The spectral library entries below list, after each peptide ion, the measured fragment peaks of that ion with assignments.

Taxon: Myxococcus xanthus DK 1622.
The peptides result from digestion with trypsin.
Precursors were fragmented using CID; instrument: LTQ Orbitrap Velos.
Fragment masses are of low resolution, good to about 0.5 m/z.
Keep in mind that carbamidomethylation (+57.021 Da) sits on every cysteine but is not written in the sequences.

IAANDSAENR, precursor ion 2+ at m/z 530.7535
175.2, 12 <y1>
185.1, 9 <b2>
246.3, 14
269.2, 7
272.3, 6 <y2-NH3>
286.3, 19
287.3, 5
289.2, 5 <y2>
319.2, 5
328.2, 5
329.4, 7
339.2, 8
356.3, 5
357.3, 9
359.4, 9
367.3, 9
370.0, 5
384.2, 5
385.2, 11
401.3, 6 <y3-NH3>
402.3, 13
414.3, 6
416.4, 7
427.2, 5
429.6, 8
437.4, 6
438.8, 10 <y8++>
442.1, 6
458.3, 5
468.4, 7 <b5-NH3>
469.2, 9
470.5, 7
484.1, 6
484.9, 17
486.3, 17
487.2, 22
488.3, 6
489.4, 8 <y4>
490.2, 5
494.2, 7
495.3, 8
496.2, 13
499.2, 8
500.2, 7
502.2, 6
503.0, 5
503.9, 9
505.0, 5
508.1, 6
510.2, 8
511.0, 7
512.3, 75
513.2, 100
514.2, 38
515.2, 5
520.4, 5
521.5, 39 <p-H2O++>
522.2, 6
576.4, 10 <y5>
691.5, 10 <y6>
772.7, 5
805.5, 12 <y7>
876.4, 28 <y8>
877.5, 9 <y8 iso1>
Match confidence: 99%